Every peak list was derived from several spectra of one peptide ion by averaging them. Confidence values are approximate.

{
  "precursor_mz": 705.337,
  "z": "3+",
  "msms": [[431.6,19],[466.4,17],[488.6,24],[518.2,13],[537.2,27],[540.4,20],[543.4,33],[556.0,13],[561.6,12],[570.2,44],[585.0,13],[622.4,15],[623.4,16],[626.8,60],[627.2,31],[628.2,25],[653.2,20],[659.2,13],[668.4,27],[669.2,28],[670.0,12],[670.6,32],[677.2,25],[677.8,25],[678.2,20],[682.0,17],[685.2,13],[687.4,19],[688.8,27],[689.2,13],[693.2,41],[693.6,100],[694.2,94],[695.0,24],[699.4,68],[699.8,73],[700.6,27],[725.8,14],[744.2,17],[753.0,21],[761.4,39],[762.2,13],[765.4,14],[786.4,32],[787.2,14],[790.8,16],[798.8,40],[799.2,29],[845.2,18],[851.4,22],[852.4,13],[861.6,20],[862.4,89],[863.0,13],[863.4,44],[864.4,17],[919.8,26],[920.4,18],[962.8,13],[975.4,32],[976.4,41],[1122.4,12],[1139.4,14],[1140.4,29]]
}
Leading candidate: VNTVETM[Oxidation]AGGYLTNEEIEK, probability 0.90
Mods: oxidation on M7
Molecular formula: C89H144N22O35S
Calculated mass: 2112.9885 Da
Intensity explained: 30%
Order not shown by the fragments: V1-E5, T6-G10, Y11-T13, N14-E15, E16-I17, E18-K19
Marked peaks: 518.2 y4 | 543.4 b5 | 570.2 b11(2+) or y9(2+) | 626.8 y11(2+) or b12(2+) | 677.8 b13(2+) | 699.4 parent-H2O(3+) | 761.4 y6 | 786.4 y14(2+) | 798.8 b15(2+) | 862.4 y7 or b8 | 920.4 b17(2+) | 975.4 y8 or b18-H2O(2+) | 976.4 b10

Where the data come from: The analysed material came from Danio rerio. Tandem mass spectra were obtained by CID. Low-resolution MS/MS; allow 0.5 m/z on fragment masses.